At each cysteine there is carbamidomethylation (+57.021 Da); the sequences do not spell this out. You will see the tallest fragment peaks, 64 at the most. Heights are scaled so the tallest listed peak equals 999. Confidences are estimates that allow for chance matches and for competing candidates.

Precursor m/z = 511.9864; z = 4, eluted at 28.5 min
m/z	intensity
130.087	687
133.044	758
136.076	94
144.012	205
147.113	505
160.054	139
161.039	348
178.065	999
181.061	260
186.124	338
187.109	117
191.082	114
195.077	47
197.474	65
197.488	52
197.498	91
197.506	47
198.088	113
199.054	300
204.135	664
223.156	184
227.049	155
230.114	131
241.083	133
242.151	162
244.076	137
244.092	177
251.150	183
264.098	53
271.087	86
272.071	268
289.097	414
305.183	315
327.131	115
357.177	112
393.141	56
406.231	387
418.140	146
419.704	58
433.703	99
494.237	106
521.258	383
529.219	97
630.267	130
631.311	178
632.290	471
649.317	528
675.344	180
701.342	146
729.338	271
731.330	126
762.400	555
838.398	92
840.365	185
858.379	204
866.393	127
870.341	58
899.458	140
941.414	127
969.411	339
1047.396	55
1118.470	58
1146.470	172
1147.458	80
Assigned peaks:
y1 +K: 147.113
y2 +G: 204.135
y3 +T: 305.183
y4 +T: 406.231
y5 +D: 521.258
y6 +Q: 649.317
y7 +I: 762.400
y8 +H: 899.458
b2 +CQ: 289.097
b3 +E: 418.140
b8: 1047.396
b9 +V: 1146.470
y1-17: 130.087
y2-18: 186.124
y2-17: 187.109
y6-18: 631.311
y6-17: 632.290
b2-18: 271.087
b2-17: 272.071
a1: 133.044
a9: 1118.470
internal HI-28: 223.156
internal IQ: 242.151
internal QD: 244.092
internal HI: 251.150
internal IQD: 357.177
internal HIQD: 494.237
internal PCRD: 529.219
internal PCRDT: 630.267
internal PCRDTV: 729.338
Shortlist:
1. CQEPCRDTVHIQDTTGK (0.99)
Modified residues: only the fixed ones | Elemental formula: C81H133N27O31S2 | Calculated monoisotopic mass: 2043.9102 Da | Error: +3.1 ppm | Bonds covered: 11 of 16 | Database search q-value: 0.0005 | Organism: Equus caballus

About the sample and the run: Biological source: Equus caballus. Recorded for this sample: material: dental pulp of cheek tooth; extract: guanidine hydrochloride extract. The proteins had been digested by trypsin. Instrument = Q Exactive HF.